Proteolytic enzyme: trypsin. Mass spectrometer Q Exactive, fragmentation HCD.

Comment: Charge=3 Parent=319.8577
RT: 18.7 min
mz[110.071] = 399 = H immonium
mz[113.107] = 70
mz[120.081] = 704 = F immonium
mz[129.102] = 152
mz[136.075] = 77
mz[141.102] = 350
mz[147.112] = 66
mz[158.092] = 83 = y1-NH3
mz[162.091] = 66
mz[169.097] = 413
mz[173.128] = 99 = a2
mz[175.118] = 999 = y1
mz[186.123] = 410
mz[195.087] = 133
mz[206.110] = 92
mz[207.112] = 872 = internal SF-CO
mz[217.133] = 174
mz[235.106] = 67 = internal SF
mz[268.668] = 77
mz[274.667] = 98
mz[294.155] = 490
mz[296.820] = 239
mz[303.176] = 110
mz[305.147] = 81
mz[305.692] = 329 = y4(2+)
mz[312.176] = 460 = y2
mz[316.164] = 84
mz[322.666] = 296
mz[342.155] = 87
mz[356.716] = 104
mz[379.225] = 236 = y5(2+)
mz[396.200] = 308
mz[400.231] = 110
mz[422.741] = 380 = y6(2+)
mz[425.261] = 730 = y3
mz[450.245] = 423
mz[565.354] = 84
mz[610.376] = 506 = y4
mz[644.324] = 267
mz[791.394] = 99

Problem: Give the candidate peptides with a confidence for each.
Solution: ISFK(+57.02)IHR - fairly confident, 90%